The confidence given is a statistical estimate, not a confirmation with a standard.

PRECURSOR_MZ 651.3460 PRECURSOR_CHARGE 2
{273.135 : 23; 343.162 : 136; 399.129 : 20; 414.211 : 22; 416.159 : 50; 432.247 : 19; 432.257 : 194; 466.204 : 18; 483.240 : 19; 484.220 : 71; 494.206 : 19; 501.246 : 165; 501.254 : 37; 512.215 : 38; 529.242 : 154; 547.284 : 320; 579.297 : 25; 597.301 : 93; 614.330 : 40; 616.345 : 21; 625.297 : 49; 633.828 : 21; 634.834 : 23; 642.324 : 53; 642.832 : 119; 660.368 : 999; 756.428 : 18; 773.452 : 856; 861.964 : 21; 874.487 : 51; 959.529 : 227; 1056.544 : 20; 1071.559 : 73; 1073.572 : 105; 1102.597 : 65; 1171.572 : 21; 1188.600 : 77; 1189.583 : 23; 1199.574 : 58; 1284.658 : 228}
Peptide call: IDNWIIDGVTR (99%)
Molecular formula: C58H92N16O18 | Precursor mass error: -0.1 ppm | Explained intensity: 80% | From protein: TonB-dependent receptor (D1632_03275, A0A3M7LE47) | Location: 525-535 | Protein's organism: Chryseobacterium nematophagum | Residues the ladder does not order: G8-R11
Peak labels: {"660.368": "y6", "773.452": "y7", "547.284": "y5", "959.529": "y8", "432.257": "y4", "501.246": "a4", "529.242": "b4", "343.162": "b3", "642.832": "parent-NH3^2", "1073.572": "y9", "1188.600": "y10", "642.324": "b5", "416.159": "DNW internal", "625.297": "b5-NH3", "614.330": "a5", "512.215": "b4-NH3", "414.211": "NWI internal", "1171.572": "y10-NH3", "1056.544": "y9-NH3", "756.428": "y7-NH3"}

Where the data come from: Sample species: Chryseobacterium nematophagum. The sample: material: culture supernatant (secreted proteins); genotype: wild type; time: overnight culture; extract: TCA precipitation. Digested with trypsin. Recorded on timsTOF HT.